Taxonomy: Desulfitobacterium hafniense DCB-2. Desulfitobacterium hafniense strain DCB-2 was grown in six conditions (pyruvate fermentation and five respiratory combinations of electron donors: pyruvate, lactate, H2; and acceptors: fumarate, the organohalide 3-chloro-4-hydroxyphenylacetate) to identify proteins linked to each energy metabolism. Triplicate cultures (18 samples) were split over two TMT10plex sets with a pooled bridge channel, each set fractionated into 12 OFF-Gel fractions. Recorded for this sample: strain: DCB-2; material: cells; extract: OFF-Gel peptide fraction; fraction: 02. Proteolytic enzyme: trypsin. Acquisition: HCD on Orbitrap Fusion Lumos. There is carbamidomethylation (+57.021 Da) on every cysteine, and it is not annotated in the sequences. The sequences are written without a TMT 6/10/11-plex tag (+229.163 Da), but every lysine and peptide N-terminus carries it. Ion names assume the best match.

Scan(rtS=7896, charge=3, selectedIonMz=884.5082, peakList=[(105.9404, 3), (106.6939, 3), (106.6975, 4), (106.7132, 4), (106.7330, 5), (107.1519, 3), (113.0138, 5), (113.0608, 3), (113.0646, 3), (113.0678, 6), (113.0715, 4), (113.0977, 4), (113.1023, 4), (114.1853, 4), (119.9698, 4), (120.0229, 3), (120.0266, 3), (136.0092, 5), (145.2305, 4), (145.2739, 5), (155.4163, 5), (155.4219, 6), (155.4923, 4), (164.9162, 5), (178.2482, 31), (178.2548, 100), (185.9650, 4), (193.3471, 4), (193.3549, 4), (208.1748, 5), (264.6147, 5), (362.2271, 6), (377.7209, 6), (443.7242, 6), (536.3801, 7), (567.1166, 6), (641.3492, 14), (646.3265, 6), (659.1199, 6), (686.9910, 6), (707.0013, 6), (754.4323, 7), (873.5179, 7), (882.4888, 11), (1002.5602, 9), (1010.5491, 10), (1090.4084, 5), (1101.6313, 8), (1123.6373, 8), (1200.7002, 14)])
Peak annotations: 873.5179 -> y8, 1002.5602 -> y9 +E, 1101.6313 -> y10 +V, 1200.7002 -> y11 +V, 641.3492 -> b4, 754.4323 -> b5 +L, 882.4888 -> b6 +Q, 1010.5491 -> b7 +Q, 1123.6373 -> b8 +L
Assignment: GPEQLQQLQTVVVEGLNTIISR
Reliability: probable, 90%
Modifications: only the fixed ones
Formula: C113[13C]4H200N31[15N]O37
Error: +6.4 ppm
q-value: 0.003
Observed mass: 2650.503 Da